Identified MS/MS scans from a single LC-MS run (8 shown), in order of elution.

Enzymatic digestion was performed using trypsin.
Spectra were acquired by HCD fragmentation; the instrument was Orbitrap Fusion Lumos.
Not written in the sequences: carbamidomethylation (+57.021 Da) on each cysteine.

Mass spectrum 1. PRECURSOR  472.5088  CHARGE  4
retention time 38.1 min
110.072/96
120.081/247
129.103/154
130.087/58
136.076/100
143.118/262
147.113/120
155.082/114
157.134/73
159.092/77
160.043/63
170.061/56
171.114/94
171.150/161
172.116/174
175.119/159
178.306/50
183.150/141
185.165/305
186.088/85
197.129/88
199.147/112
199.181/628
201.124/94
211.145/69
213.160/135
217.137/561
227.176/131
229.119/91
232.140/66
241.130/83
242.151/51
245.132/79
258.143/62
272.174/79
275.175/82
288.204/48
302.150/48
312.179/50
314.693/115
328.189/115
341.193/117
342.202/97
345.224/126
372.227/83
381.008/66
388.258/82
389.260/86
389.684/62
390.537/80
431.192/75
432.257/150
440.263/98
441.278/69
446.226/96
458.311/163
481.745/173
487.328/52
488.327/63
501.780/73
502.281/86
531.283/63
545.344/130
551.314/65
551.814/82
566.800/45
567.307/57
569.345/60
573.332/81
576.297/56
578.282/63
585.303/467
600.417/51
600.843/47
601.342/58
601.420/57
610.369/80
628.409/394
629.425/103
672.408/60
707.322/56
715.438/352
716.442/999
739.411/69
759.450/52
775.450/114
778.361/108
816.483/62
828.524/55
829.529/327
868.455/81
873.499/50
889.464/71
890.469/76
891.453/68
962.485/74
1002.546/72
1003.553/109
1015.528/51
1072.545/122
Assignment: GIPIATTTAVALAEHHER - 90%
Modifications: none
Error: +2.7 ppm
Cleavages seen: 9 of 17
Precursor neutral mass: 1886.006 Da
Annotation: 175.119: y1 | 578.282: y4 | 707.322: y5 | 778.361: y6 | 389.684: y6²⁺ | 891.453: y7 | 446.226: y7²⁺ | 962.485: y8 | 481.745: y8²⁺ | 531.283: y9²⁺ | 566.800: y10²⁺ | 171.114: b2 | 143.118: a2 | 110.072: imm H
Probable second peptide in the scan: IIDLVLQK/2 at m/z 471.31, with 147.113: y1 | 227.176: b2 | 342.202: b3 | 388.258: y3 | 487.328: y4 | 715.438: y6 | 828.524: y7

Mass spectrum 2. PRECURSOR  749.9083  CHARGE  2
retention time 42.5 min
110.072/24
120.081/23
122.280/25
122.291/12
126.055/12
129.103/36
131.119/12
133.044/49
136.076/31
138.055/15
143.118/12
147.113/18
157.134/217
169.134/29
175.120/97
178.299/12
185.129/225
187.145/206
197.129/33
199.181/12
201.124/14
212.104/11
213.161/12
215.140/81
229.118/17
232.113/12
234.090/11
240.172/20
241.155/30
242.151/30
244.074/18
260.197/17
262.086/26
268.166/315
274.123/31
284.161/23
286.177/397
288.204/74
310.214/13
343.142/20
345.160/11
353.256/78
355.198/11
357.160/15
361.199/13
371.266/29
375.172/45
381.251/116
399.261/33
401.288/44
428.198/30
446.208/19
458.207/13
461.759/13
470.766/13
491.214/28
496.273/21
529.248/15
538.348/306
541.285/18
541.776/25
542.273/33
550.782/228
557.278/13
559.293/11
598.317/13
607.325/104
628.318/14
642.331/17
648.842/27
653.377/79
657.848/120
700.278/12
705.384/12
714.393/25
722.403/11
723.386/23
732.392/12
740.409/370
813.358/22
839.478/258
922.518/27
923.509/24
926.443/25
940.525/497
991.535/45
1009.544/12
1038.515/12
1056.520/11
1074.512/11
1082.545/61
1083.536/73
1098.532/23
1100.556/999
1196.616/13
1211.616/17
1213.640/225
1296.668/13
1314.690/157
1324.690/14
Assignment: ALTICTVSDHILR - 99%
Modifications: only the fixed ones
Error: +3.1 ppm
Cleavages seen: 12 of 12
Precursor neutral mass: 1497.802 Da
Annotation: 175.120: y1 | 288.204: y2 | 401.288: y3 | 538.348: y4 | 653.377: y5 | 740.409: y6 | 839.478: y7 | 940.525: y8 | 470.766: y8²⁺ | 1100.556: y9 | 550.782: y9²⁺ | 1213.640: y10 | 607.325: y10²⁺ | 1314.690: y11 | 657.848: y11²⁺ | 714.393: y12²⁺ | 185.129: b2 | 286.177: b3 | 399.261: b4 | 559.293: b5 | 1098.532: b10 | 1211.616: b11 | 1324.690: b12 | 722.403: y6-H2O | 723.386: y6-NH3 | 922.518: y8-H2O | 461.759: y8-H2O²⁺ | 1082.545: y9-H2O | 1083.536: y9-NH3 | 541.776: y9-H2O²⁺ | 542.273: y9-NH3²⁺ | 1196.616: y10-NH3 | 598.317: y10-H2O²⁺ | 1296.668: y11-H2O | 648.842: y11-H2O²⁺ | 705.384: y12-H2O²⁺ | 268.166: b3-H2O | 381.251: b4-H2O | 541.285: b5-H2O | 642.331: b6-H2O | 157.134: a2 | 371.266: a4 | 187.145: int. LT-CO | 197.129: int. LT-H2O | 201.124: int. TV | 215.140: int. LT | 234.090: int. CT-CO | 244.074: int. CT-H2O | 262.086: int. CT | 274.123: int. IC | 357.160: int. TIC-H2O | 375.172: int. TIC | 110.072: imm H | 133.044: imm C(cam)

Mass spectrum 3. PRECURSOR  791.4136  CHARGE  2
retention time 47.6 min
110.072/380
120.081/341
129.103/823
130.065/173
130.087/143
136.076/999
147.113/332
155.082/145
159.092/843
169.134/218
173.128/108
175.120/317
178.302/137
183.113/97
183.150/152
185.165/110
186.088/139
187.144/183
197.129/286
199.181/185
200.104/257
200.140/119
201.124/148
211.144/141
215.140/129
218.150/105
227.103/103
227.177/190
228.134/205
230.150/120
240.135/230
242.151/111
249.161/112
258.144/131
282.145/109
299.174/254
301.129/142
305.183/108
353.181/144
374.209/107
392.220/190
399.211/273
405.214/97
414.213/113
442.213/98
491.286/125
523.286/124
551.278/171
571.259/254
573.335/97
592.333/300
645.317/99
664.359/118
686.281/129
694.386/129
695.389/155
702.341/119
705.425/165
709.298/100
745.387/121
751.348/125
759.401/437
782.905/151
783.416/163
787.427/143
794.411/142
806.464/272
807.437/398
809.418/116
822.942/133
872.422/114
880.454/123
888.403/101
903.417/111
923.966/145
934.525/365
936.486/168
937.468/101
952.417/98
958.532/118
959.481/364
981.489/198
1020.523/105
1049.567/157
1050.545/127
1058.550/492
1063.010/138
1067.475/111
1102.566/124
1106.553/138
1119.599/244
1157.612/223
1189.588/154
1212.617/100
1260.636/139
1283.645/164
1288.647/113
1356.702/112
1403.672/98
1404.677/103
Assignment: QAVAYLEPYIEASK - 90% or QAVAYLEPYIESAK - 5%
The order of two neighbouring residues is in doubt.
Modifications: none
Error: +2.5 ppm
Cleavages seen: 8 of 13
Precursor neutral mass: 1580.813 Da
Annotation (first sequence): 147.113: y1 | 305.183: y3 | 807.437: y7 | 936.486: y8 | 1049.567: y9 | 1212.617: y10 | 1283.645: y11 | 200.104: b2 | 299.174: b3 | 129.103: y1-H2O | 130.087: y1-NH3 | 282.145: b3-NH3 | 353.181: b4-NH3 | 1260.636: b11-NH3 | 782.905: prec-NH3²⁺ | 136.076: imm Y

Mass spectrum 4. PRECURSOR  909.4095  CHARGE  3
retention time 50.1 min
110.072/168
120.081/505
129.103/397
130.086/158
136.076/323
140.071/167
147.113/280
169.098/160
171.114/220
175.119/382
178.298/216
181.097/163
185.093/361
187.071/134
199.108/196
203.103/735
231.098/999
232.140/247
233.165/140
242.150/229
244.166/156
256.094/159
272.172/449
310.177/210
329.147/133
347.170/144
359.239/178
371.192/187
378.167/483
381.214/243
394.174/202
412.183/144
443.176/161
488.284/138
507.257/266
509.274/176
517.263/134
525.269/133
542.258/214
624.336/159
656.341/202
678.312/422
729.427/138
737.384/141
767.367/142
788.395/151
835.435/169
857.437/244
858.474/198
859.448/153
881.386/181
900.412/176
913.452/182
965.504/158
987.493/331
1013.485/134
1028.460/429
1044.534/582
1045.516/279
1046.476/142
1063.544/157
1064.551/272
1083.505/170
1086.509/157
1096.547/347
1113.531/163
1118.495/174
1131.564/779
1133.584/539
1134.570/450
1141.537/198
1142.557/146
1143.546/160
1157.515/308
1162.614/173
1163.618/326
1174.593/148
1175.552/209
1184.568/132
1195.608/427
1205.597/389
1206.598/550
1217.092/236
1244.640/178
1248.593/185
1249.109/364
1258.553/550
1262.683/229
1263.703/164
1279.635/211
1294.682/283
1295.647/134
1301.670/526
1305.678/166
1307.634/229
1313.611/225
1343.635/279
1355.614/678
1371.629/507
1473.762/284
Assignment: TEFLFM[+15.9949]DRDSLPTEDEQFQAYK - 90%
Modifications: oxidation on M6
Error: -5.5 ppm
Cleavages seen: 12 of 21
Precursor neutral mass: 2725.207 Da
Annotation: 147.113: y1 | 310.177: y2 | 381.214: y3 | 509.274: y4 | 656.341: y5 | 913.452: y7 | 1157.515: y9 | 1355.614: y11 | 678.312: y11²⁺ | 1118.495: y18²⁺ | 231.098: b2 | 378.167: b3 | 1258.553: b10 | 1371.629: b11 | 129.103: y1-H2O | 130.086: y1-NH3 | 767.367: y6-NH3 | 1307.634: b11-CH4SO | 203.103: a2 | 1343.635: a11 | 347.170: int. FQA | 443.176: int. PTED | 120.081: imm F | 136.076: imm Y
Probable second peptide in the scan: LQEALVVTQGFIGSEPK/2 at m/z 908.50, with 242.150: b2 | 244.166: y2 | 371.192: b3 | 517.263: y5 | 1063.544: y10 | 1162.614: y11

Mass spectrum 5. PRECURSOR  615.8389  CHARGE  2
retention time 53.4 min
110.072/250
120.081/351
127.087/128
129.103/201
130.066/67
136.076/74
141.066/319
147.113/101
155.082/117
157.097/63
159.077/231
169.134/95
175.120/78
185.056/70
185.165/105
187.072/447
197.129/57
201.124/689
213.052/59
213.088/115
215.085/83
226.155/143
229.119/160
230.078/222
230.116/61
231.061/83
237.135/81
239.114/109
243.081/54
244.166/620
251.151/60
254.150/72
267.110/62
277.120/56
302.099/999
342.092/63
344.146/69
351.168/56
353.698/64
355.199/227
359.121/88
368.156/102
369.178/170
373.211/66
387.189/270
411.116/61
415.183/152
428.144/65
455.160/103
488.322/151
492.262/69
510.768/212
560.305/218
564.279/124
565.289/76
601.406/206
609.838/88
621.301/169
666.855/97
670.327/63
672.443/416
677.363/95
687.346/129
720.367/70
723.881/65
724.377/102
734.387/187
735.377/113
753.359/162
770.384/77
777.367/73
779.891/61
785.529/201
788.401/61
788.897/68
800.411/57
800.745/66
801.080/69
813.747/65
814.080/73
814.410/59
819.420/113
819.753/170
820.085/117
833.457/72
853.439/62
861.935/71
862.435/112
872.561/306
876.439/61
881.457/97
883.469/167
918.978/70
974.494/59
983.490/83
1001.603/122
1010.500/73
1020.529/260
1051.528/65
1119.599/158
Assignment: DNESLALSILR - 90%
Modifications: none
Error: +1.4 ppm
Cleavages seen: 7 of 10
Precursor neutral mass: 1229.663 Da
Annotation: 175.120: y1 | 488.322: y4 | 601.406: y5 | 672.443: y6 | 785.529: y7 | 872.561: y8 | 1001.603: y9 | 230.078: b2 | 359.121: b3 | 213.052: b2-NH3 | 342.092: b3-NH3 | 428.144: b4-H2O

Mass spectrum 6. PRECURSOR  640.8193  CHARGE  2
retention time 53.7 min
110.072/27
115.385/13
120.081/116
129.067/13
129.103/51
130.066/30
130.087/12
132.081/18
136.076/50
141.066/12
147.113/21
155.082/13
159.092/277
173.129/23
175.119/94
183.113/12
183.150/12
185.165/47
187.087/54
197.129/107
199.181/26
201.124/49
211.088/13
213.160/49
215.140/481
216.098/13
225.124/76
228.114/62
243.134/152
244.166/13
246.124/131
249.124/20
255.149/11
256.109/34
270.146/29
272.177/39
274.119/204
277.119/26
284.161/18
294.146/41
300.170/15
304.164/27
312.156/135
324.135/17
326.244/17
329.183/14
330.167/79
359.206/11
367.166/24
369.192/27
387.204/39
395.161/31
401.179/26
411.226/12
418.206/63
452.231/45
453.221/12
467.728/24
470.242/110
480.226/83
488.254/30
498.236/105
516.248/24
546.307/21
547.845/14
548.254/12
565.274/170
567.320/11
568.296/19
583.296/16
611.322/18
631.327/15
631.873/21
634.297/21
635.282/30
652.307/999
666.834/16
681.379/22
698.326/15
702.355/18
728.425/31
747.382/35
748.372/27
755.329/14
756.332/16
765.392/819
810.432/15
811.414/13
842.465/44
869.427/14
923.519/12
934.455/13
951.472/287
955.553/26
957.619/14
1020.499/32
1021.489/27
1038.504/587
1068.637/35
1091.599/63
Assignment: ELSWLSFNER - 99%
Modifications: none
Error: +3.4 ppm
Cleavages seen: 8 of 9
Precursor neutral mass: 1279.624 Da
Annotation: 175.119: y1 | 304.164: y2 | 418.206: y3 | 565.274: y4 | 652.307: y5 | 765.392: y6 | 951.472: y7 | 1038.504: y8 | 243.134: b2 | 330.167: b3 | 516.248: b4 | 401.179: y3-NH3 | 548.254: y4-NH3 | 634.297: y5-H2O | 635.282: y5-NH3 | 747.382: y6-H2O | 748.372: y6-NH3 | 467.728: y7-NH3²⁺ | 1020.499: y8-H2O | 225.124: b2-H2O | 312.156: b3-H2O | 498.236: b4-H2O | 611.322: b5-H2O | 215.140: a2 | 488.254: a4 | 173.129: int. LS-CO | 183.113: int. LS-H2O | 201.124: int. LS | 246.124: int. SW-CO | 256.109: int. SW-H2O | 272.177: int. WL-CO | 274.119: int. SW | 300.170: int. WL | 369.192: int. LSW-H2O | 387.204: int. LSW | 120.081: imm F | 159.092: imm W

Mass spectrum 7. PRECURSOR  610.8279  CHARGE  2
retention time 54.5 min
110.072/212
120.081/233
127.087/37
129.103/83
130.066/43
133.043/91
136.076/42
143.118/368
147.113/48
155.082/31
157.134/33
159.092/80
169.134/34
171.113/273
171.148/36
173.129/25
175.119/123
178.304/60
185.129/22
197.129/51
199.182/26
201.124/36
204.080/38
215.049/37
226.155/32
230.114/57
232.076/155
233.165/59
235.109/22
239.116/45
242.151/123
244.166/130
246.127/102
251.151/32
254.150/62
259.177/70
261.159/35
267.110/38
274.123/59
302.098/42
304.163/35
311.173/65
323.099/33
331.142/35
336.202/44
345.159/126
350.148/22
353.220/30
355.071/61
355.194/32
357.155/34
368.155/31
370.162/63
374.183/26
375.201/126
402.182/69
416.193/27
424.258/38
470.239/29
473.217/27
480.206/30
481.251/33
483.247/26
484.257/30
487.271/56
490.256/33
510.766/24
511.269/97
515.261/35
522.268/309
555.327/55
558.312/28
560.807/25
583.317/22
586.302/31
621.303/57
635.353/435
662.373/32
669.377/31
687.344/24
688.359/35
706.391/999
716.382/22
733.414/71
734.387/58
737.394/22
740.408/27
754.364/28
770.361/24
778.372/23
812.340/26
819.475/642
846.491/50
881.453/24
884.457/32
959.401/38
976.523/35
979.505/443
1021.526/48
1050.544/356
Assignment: GLACLALFAER - 99%
Modifications: only the fixed ones
Error: +2.4 ppm
Cleavages seen: 9 of 10
Precursor neutral mass: 1219.641 Da
Annotation: 175.119: y1 | 304.163: y2 | 375.201: y3 | 522.268: y4 | 635.353: y5 | 706.391: y6 | 819.475: y7 | 979.505: y8 | 490.256: y8²⁺ | 1050.544: y9 | 171.113: b2 | 242.151: b3 | 402.182: b4 | 515.261: b5 | 586.302: b6 | 481.251: y8-H2O²⁺ | 143.118: a2 | 487.271: a5 | 558.312: a6 | 157.134: int. LA-CO | 185.129: int. LA | 204.080: int. AC-CO | 232.076: int. AC | 233.165: int. LF-CO | 246.127: int. CL-CO | 261.159: int. LF | 274.123: int. CL | 345.159: int. LAC | 120.081: imm F | 133.043: imm C(cam)

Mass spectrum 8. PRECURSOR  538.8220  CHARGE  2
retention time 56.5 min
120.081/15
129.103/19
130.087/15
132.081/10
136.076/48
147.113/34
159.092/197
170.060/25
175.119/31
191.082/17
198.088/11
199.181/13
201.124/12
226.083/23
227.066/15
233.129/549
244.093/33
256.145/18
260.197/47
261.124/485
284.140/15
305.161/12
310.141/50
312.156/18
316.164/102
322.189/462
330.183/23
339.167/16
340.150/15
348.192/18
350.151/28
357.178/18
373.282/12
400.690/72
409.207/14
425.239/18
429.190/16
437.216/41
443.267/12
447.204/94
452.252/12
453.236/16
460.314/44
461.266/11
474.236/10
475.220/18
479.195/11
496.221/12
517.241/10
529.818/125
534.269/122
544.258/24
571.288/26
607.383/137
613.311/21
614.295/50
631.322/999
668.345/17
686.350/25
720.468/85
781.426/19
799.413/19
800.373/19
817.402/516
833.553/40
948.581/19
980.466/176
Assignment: QDIIFSILK - 90%
Modifications: none
Error: +1.6 ppm
Cleavages seen: 8 of 8
Precursor neutral mass: 1075.629 Da
Annotation: 147.113: y1 | 260.197: y2 | 373.282: y3 | 460.314: y4 | 607.383: y5 | 720.468: y6 | 833.553: y7 | 948.581: y8 | 244.093: b2 | 357.178: b3 | 129.103: y1-H2O | 130.087: y1-NH3 | 226.083: b2-H2O | 227.066: b2-NH3 | 339.167: b3-H2O | 340.150: b3-NH3 | 452.252: b4-H2O | 453.236: b4-NH3 | 686.350: b6-H2O | 529.818: prec-H2O²⁺ | 120.081: imm F